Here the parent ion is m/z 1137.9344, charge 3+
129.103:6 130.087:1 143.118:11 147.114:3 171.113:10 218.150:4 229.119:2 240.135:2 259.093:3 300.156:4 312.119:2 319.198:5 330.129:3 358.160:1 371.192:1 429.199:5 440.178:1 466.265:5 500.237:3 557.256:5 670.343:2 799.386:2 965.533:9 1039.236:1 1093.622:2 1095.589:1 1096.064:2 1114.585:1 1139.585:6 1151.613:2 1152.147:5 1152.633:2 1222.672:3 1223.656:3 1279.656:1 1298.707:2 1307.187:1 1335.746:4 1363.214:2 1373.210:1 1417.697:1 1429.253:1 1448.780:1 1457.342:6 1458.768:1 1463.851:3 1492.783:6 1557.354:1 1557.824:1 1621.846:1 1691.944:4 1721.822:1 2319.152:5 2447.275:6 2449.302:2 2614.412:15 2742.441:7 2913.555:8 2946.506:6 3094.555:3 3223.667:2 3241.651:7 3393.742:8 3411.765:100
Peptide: AVEEAGIEPVDRPEIDVEKIEKGESLIFTAK (confidence 99%)
Modified residues: none | Molecular formula: C151H247N37O52 | Monoisotopic mass: 3410.7821 Da | Mass error: -0.2 ppm | Intensity explained: 41% | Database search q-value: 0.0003 | From protein: Trigger factor (tig, P80698)
Ion assignments:
y1: 147.114
y2: 218.150
y3: 319.198
y4: 466.265
y9: 965.533
y10: 1093.622
y11: 1222.672
y12: 1335.746
y13: 1463.851
y15: 1691.944
y24: 2742.441
y29: 3241.651
b2: 171.113
b3: 300.156
b4: 429.199
b5: 500.237
b6: 557.256
b7: 670.343
b8: 799.386
b21: 2319.152
b22: 2447.275
b27: 2946.506
y1-H2O: 129.103
y1-NH3: 130.087
y23-NH3(2+): 1298.707
y24-NH3(2+): 1363.214
y29-H2O: 3223.667
a2: 143.118
internal EEA-H2O: 312.119
internal EEA: 330.129
internal VEE: 358.160
internal EAGI: 371.192

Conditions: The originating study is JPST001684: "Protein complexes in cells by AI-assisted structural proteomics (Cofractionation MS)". The origin of the sample is Bacillus subtilis subsp. subtilis str. 168. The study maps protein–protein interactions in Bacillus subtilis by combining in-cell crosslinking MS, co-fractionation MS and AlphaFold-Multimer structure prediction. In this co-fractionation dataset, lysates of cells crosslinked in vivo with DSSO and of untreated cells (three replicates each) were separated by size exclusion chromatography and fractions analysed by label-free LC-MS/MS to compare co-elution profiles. Digestion was done with trypsin. Instrument = Q Exactive.